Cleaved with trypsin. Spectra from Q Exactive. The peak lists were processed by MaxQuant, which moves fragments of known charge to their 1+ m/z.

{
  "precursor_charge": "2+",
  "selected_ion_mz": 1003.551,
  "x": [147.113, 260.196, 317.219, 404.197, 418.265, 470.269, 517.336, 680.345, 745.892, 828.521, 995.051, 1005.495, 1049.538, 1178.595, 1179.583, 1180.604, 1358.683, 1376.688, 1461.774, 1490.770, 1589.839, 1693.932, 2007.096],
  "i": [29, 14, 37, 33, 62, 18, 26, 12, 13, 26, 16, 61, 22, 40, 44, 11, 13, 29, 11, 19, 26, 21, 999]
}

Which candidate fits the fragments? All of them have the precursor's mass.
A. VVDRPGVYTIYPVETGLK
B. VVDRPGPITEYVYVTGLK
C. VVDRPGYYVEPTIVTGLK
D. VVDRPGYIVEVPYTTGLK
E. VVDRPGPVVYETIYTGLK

C

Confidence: very high, 99%
Interpreted peaks: y1 147.113, y2 260.196, y3 317.219, y4 418.265, b4 470.269, y5 517.336, y8 828.521, p-17^2+ 995.051, b9 1049.538, b10 1178.595, b12-18 1358.683, b12 1376.688